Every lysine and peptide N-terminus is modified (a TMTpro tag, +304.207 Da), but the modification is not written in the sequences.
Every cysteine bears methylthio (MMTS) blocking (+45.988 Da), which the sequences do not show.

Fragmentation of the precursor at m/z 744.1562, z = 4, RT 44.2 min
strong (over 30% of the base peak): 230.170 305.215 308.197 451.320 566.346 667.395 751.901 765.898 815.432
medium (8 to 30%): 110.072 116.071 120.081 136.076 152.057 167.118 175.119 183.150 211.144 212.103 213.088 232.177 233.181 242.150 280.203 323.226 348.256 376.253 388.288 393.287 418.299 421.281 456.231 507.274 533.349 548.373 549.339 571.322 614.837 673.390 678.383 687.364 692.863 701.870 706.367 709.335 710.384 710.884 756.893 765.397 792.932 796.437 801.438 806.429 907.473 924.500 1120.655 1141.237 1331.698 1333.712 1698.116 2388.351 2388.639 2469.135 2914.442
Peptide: SDSDKSSSQVPPILQETDK
How sure: 0.99
Mods: only the fixed ones
Theoretical neutral mass: 2972.6124 Da
Matched intensity: 50%
Backbone bonds with an ion: 12 of 18
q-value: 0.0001
Taxon: Homo sapiens
Measured neutral mass: 2972.596 Da
Peak assignments: b9²⁺ (765.90), y1 (451.32), b10²⁺ (815.43), y2 (566.35), intact tag (305.22), internal PPI (308.20), y3 (667.40), b5²⁺ (571.32), internal PPIL (421.28), internal PPILQ (549.34), y4 (796.44), b9-H2O²⁺ (756.89), b6²⁺ (614.84), b2 (507.27), y5 (924.50), b8²⁺ (701.87), internal PPILQE (678.38), y5-NH3 (907.47), b4 (709.34), b10-H2O²⁺ (806.43), b8-H2O²⁺ (692.86)

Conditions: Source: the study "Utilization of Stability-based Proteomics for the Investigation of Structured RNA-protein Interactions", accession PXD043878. Organism(s): Homo sapiens. Sample details: strain: LNCaP; material: nuclear lysate. Proteins were cut into peptides with trypsin. Acquisition: HCD on Orbitrap Exploris 480.